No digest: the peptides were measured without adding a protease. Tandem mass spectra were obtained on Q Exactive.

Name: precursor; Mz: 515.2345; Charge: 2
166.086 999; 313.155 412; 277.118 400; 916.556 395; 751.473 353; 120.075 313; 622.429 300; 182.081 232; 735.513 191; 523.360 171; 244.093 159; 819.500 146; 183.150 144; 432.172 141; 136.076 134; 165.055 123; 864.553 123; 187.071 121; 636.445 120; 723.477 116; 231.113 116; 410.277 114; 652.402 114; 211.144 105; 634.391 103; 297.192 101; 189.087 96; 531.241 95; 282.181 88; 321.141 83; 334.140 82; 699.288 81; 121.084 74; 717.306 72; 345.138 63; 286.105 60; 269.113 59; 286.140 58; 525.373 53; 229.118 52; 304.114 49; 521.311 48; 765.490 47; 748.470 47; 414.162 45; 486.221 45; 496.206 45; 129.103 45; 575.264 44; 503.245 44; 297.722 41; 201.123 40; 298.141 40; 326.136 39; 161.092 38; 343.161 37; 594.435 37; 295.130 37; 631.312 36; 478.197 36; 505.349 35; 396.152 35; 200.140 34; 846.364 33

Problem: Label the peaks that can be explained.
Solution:
y1 +F 166.086
y2 +F 313.155
b2 +ST 189.087
b3 +D 304.114
b4 +Q 432.172
b5 +V 531.241
b7 +GE 717.306
b3-H2O 286.105
b4-H2O 414.162
b7-H2O 699.288
b8-H2O 846.364
a2 161.092
a5 503.245
internal VGE 286.140
internal GEF 334.140
internal DQV 343.161
internal TDQ 345.138

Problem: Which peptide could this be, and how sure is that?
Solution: STDQVGEFF
ID confidence: 99%
Apparently also in the isolation window: LPAKILVEF (2+), giving b2 211.144, b3 282.181, y2 295.130, b4 410.277, b5 523.360, b6 636.445, b7 735.513, y7 819.500, b8 864.553, y8 916.556